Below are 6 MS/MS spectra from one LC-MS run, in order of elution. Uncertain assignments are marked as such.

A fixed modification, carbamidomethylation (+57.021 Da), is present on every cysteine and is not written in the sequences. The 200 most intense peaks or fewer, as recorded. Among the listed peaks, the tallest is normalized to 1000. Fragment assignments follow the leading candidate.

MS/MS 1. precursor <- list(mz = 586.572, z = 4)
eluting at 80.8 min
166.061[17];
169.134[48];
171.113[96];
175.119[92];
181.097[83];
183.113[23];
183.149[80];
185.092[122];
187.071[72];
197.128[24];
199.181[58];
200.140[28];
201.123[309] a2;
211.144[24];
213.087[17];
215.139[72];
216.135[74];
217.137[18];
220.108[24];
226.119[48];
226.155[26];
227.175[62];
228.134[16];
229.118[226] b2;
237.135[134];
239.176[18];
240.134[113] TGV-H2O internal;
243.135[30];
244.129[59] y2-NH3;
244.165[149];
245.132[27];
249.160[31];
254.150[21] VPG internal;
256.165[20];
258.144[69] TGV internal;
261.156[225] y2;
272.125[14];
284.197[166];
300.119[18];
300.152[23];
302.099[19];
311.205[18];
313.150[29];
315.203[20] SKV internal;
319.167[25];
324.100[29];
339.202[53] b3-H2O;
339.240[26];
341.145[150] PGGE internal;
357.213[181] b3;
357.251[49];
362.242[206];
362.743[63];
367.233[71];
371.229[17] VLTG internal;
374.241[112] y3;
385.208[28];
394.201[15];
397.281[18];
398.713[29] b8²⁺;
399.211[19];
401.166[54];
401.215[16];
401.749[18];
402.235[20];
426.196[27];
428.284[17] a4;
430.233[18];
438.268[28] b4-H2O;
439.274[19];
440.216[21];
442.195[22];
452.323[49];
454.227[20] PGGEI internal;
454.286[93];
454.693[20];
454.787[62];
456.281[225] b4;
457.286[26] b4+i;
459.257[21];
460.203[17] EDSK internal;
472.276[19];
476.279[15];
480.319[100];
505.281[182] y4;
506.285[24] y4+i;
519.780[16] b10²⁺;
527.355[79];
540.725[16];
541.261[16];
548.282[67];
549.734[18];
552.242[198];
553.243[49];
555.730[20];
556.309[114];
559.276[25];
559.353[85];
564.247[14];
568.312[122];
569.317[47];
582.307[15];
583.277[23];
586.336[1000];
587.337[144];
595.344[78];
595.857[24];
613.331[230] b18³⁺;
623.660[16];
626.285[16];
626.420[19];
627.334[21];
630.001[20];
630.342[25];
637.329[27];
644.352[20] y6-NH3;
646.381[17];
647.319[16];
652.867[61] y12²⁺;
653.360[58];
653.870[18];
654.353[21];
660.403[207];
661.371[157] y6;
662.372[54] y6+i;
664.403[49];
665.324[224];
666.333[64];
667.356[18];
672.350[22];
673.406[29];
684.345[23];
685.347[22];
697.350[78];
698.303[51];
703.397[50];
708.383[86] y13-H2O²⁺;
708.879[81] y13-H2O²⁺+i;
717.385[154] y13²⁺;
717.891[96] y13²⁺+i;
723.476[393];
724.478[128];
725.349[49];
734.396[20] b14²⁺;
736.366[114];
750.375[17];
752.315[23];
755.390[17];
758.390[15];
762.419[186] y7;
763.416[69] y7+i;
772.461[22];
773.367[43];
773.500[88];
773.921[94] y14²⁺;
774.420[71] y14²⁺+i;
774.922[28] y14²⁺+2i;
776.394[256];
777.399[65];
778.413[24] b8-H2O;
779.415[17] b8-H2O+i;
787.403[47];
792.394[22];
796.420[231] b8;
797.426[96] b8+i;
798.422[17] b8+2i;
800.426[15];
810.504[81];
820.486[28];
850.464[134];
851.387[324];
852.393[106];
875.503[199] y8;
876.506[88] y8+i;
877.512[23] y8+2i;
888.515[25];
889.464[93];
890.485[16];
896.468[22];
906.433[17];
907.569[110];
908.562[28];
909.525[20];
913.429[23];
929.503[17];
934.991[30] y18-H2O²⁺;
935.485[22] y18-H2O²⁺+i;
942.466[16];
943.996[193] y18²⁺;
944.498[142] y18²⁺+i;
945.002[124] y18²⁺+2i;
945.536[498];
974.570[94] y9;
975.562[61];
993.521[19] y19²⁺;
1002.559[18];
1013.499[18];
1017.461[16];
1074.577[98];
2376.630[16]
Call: VEKVPGGEIEDSKVLTGVMINK via the M+1 peak
Reliability: confident
Intensity explained: 34%
Residues the ladder does not order: V1-E2, P5-E8, D11-K13, G17-V18, N21-K22

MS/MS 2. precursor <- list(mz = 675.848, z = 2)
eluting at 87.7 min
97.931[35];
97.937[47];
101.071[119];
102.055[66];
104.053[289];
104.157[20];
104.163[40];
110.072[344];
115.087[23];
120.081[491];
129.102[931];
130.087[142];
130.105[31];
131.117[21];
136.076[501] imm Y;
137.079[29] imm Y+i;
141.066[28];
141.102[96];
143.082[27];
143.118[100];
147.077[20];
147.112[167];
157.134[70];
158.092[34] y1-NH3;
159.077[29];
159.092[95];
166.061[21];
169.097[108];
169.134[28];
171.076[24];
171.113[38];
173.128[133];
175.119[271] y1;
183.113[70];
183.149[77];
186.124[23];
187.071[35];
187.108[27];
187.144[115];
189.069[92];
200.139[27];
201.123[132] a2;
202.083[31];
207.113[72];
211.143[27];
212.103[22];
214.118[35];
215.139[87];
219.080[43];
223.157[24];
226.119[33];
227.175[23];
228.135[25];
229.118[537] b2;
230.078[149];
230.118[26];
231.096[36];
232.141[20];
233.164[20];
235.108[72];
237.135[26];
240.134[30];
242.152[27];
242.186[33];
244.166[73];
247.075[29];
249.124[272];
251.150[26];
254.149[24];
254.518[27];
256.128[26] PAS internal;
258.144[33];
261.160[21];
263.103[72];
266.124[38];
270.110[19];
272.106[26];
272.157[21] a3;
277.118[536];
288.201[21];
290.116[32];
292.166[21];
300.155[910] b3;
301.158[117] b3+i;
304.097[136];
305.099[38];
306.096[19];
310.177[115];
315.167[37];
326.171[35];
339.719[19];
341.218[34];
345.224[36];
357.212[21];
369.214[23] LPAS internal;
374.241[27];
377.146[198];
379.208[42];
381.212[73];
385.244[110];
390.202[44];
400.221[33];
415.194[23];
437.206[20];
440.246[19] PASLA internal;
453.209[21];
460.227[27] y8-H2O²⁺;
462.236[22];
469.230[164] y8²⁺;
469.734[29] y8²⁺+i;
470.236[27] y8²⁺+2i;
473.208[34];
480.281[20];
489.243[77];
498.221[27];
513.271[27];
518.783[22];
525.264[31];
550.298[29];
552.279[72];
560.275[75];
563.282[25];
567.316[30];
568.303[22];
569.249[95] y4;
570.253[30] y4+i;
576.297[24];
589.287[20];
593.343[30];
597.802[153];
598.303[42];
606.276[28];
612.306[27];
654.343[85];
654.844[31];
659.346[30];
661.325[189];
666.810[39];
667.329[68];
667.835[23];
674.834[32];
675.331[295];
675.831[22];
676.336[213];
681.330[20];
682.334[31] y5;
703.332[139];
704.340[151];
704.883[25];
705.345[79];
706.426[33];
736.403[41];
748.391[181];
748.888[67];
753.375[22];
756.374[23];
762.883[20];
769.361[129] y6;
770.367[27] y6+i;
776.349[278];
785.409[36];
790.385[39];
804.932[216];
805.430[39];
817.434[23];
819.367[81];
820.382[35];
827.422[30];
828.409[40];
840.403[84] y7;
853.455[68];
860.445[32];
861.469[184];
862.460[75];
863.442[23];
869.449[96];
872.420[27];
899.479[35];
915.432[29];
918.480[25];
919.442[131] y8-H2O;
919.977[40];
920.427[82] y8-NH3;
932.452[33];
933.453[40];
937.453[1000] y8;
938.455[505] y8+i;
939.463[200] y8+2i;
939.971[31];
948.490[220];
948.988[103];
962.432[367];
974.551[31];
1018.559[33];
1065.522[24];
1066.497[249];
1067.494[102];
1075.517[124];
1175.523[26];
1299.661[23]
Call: LDALPASLAYCR via the M+1 peak
Reliability: confident
Intensity explained: 29%
Residues the ladder does not order: L1-D2, A9-C11

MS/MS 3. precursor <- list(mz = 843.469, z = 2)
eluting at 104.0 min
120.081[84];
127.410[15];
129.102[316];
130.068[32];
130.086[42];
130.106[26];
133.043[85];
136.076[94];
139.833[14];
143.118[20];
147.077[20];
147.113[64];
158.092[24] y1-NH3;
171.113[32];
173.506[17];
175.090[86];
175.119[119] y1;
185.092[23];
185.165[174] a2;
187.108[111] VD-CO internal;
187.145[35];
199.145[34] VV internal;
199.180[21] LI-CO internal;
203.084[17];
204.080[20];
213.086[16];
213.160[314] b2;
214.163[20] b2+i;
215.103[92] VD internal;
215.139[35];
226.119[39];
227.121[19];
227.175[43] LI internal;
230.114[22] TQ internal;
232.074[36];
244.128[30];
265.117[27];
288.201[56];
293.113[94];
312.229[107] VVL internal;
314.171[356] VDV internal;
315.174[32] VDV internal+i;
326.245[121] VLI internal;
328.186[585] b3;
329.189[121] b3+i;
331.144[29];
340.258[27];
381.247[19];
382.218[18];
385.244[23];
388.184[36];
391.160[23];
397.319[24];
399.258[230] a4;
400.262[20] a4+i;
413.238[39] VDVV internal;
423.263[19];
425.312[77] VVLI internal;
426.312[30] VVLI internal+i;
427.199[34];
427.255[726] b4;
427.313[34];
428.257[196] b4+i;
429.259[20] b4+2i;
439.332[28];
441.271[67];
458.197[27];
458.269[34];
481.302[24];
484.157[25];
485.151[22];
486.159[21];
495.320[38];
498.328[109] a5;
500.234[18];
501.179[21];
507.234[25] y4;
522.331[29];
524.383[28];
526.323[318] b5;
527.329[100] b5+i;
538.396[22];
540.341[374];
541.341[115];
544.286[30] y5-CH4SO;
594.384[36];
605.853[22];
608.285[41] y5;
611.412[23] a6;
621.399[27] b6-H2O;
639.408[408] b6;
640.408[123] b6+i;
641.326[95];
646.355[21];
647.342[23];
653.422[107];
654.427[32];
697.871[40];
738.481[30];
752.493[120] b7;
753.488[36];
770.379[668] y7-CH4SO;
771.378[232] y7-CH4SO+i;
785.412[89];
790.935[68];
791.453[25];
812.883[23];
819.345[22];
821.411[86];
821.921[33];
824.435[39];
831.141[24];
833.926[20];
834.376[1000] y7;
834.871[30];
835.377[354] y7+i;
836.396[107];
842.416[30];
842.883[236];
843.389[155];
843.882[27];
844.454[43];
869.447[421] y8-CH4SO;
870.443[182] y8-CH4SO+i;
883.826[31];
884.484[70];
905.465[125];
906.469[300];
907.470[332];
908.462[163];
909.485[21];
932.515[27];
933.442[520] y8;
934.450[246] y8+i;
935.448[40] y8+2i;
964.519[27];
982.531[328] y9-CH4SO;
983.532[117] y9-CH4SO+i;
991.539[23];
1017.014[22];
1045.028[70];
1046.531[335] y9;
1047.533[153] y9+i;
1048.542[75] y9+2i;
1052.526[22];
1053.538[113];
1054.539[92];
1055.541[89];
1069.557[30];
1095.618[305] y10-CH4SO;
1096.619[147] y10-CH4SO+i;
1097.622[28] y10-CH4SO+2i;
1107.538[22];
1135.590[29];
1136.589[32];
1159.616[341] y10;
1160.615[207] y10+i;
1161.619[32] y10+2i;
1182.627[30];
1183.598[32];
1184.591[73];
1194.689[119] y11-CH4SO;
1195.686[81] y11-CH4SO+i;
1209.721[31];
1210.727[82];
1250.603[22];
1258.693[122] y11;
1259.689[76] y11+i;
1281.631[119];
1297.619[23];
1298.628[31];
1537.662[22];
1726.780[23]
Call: LVDVVLIVPETQGM[+15.9949]R via the M+1 peak
Reliability: confident
Intensity explained: 64%
Residues the ladder does not order: L1-V2, P9-E10, Q12-M14

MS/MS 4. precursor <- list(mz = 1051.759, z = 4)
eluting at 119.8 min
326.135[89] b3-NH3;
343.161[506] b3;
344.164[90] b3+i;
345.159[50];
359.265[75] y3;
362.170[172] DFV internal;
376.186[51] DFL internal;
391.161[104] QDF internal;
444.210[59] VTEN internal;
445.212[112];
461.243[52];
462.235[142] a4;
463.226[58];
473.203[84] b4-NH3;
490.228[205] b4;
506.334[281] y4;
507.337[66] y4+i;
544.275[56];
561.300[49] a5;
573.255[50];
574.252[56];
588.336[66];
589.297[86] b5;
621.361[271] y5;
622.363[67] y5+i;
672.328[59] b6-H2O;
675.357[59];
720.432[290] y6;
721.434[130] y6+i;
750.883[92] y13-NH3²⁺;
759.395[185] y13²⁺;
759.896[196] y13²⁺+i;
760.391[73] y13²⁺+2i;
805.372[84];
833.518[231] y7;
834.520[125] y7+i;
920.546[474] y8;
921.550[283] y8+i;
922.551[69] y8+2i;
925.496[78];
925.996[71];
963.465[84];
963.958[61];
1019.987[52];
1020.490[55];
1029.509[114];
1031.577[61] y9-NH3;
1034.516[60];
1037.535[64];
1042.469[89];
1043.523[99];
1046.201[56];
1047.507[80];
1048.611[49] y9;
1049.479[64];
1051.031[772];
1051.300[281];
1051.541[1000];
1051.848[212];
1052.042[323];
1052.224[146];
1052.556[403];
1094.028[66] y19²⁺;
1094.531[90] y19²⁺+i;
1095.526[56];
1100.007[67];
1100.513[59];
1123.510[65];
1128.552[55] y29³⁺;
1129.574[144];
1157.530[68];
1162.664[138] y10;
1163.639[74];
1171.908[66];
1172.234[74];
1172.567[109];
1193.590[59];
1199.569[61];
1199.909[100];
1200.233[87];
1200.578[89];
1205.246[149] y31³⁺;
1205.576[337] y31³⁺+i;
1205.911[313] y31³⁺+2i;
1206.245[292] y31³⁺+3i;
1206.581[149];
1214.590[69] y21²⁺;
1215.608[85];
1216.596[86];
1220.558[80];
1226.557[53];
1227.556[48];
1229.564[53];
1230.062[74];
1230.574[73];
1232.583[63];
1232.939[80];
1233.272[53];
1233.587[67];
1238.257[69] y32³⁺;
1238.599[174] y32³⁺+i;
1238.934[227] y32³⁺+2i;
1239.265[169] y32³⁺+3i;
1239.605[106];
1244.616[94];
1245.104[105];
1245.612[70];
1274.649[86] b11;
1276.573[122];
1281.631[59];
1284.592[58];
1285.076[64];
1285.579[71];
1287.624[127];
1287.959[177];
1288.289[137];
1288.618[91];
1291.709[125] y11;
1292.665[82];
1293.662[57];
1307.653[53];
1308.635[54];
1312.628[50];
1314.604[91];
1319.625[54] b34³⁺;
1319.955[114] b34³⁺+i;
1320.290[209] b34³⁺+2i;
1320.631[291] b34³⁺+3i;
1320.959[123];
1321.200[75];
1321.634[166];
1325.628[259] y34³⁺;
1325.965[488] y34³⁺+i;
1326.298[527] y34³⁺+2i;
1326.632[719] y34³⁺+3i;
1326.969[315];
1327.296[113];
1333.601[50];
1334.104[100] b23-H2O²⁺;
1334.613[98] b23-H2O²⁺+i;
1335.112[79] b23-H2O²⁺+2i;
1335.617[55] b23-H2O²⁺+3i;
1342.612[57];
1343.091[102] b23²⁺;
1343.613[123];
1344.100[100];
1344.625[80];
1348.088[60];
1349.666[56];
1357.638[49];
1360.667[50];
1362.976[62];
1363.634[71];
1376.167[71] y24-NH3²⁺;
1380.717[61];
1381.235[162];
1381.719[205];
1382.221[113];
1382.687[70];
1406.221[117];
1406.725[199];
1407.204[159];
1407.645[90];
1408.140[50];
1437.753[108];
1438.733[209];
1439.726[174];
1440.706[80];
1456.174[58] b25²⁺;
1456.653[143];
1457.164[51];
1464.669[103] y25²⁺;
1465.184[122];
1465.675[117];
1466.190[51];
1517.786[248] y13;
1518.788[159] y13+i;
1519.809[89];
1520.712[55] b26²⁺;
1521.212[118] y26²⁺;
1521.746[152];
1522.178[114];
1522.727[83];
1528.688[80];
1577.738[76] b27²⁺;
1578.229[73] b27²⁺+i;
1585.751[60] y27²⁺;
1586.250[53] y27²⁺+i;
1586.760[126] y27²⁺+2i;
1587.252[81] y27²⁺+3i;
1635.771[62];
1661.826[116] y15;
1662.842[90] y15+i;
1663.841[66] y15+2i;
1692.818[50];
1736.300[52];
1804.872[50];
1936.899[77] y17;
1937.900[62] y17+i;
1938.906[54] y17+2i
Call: VQDFVTENVELCQPDKIHICDGSPEENQSLVDFLVK via the M+2 peak
Reliability: fairly confident
Other contenders: VQDFVTEN[+0.9840]VELCQPDKIHICDGSPEENQSLVDFLVK via the M+1 peak (doubtful)
Intensity explained: 47%
Residues the ladder does not order: V1-Q2, T6-E7, N8-V9, C12-D15, K16-I17, H18-I19, C20-D21, G22-S23, P24-E25, V35-K36

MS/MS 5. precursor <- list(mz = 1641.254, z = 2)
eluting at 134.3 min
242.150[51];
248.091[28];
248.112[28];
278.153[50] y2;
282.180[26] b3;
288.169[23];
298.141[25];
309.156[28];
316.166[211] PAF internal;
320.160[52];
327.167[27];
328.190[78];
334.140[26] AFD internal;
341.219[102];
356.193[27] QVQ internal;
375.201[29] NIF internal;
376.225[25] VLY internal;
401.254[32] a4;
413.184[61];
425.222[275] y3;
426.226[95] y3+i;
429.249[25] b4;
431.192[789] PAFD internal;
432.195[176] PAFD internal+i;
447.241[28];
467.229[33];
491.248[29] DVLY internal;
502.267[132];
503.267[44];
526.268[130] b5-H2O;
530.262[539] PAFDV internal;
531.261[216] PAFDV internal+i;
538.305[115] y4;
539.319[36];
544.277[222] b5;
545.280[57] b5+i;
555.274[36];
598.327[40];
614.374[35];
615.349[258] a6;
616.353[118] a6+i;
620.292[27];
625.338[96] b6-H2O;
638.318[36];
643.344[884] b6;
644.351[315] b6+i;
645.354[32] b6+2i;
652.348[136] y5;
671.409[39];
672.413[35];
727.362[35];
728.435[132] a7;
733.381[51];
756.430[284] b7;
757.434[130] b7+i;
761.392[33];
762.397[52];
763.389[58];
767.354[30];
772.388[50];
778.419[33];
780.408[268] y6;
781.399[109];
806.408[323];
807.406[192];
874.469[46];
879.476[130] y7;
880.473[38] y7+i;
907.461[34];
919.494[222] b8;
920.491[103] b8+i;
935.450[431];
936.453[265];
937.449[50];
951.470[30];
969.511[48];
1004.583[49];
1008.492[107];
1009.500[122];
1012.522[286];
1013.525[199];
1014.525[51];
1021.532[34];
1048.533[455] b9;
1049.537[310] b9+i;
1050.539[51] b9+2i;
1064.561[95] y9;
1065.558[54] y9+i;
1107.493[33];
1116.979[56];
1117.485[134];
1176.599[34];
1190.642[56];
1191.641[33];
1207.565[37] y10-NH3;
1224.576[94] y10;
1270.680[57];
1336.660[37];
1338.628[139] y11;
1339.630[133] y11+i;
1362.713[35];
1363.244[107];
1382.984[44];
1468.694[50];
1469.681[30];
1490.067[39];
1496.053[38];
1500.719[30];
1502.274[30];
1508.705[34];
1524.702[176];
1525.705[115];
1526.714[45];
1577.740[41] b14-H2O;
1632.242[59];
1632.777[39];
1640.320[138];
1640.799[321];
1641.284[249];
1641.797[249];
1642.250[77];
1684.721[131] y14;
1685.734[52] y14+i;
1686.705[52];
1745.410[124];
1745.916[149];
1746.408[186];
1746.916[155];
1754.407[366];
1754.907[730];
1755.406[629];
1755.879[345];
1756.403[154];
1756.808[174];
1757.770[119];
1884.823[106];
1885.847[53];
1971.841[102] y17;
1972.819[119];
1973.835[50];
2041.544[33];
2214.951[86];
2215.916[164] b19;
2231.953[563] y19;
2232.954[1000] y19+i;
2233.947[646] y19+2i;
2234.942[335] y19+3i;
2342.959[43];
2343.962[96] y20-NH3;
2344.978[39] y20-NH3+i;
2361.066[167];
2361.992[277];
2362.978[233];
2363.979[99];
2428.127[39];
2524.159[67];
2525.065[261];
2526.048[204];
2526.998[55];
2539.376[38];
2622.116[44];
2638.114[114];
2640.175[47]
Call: IPAFDVLYEPYSEACGENCGQVQNIFMK via the M+2 peak
Reliability: confident
Intensity explained: 49%
Residues the ladder does not order: I1-A3, P10-Y11, S12-A14, C15-E17, G20-Q21, M27-K28

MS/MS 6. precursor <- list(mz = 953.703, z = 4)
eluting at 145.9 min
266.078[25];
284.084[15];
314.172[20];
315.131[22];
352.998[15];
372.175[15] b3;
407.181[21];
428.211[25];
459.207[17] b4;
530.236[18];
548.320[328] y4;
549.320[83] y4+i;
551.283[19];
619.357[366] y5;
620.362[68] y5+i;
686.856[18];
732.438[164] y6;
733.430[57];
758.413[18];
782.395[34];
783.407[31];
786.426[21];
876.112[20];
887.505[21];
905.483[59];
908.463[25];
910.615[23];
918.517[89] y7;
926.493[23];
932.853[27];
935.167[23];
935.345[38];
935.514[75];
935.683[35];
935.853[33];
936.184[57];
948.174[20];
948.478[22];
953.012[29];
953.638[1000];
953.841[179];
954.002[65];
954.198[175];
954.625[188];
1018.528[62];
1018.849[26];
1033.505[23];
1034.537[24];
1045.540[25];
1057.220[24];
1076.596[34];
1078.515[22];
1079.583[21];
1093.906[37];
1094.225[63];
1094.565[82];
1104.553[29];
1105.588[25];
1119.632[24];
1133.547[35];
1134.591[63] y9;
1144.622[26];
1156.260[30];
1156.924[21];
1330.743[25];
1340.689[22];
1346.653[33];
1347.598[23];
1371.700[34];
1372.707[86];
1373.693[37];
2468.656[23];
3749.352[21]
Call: LEESLMCGLVDGELPN[+0.9840]DKDLVTSCTDWLAPYLR via the M+1 peak
Reliability: tentative
Other contenders: LEESLMCGLVDGELPNDKDLVTSCTDWLAPYLR via the M+2 peak (doubtful)

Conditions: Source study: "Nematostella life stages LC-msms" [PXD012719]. This one is from Nematostella vectensis. Digestion of the proteins employed trypsin. The instrument was Q Exactive, and the fragmentation method was HCD.